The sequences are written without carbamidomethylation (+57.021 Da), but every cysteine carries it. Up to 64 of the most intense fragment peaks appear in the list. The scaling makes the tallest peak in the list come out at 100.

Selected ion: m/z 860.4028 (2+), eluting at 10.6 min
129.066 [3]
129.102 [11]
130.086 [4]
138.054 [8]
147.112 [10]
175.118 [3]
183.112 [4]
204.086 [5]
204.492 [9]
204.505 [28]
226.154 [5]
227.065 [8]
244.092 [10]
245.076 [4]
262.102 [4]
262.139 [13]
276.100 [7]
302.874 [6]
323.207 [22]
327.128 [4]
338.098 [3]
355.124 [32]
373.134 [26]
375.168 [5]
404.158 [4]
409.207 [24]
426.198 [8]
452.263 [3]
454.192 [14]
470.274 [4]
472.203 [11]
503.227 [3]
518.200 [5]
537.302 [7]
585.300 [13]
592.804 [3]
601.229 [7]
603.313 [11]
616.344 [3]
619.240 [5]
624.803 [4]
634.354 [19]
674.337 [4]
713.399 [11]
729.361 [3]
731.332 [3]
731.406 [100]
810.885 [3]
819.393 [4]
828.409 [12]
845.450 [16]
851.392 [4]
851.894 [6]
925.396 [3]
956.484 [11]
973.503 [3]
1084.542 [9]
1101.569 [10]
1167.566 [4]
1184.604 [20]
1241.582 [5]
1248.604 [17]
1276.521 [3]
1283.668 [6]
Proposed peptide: EDQVM(+15.99)QQNPPKFDK
Assignment confidence: firm, 99%
PTMs: oxidation on M5 | Elemental formula: C73H114N20O26S | Theoretical neutral mass: 1718.7934 Da | Precursor mass error: -1.4 ppm | Intensity explained: 79% | Backbone bonds with an ion: 12 of 13 | Stretches of unproven order: E1-D2
Peak labels: 129.102 (y1-H2O), 130.086 (y1-NH3), 147.112 (y1), 226.154 (int. PK), 227.065 (b2-H2O), 244.092 (int. DQ), 245.076 (b2), 262.139 (y2), 276.100 (int. M(+15.99)Q), 323.207 (int. PPK), 355.124 (b3-H2O), 373.134 (b3), 375.168 (int. QVM(+15.99)), 404.158 (int. M(+15.99)QQ), 409.207 (y3), 454.192 (b4-H2O), 470.274 (int. PPKF), 472.203 (b4), 503.227 (int. QVM(+15.99)Q), 518.200 (int. M(+15.99)QQN), 537.302 (y4), 585.300 (int. PPKFD), 592.804 (y10-CH4SO²⁺), 601.229 (b5-H2O), 616.344 (y5-H2O), 619.240 (b5), 624.803 (y10²⁺), 634.354 (y5), 674.337 (y11²⁺), 713.399 (y6-H2O), 729.361 (y12-H2O²⁺), 731.406 (y6), 845.450 (y7), 851.392 (p-H2O²⁺), 851.894 (p-NH3²⁺), 925.396 (b8-CH4SO), 956.484 (y8-NH3), 973.503 (y8), 1084.542 (y9-NH3), 1101.569 (y9), 1184.604 (y10-CH4SO), 1248.604 (y10), 1283.668 (y11-CH4SO)

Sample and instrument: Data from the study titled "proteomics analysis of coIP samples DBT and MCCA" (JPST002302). Sampled organism(s): Mus musculus. Sample details: treatment: anti-MCCA antibody pull-down. The digestion used trypsin. Instrument and fragmentation method: Q Exactive, HCD.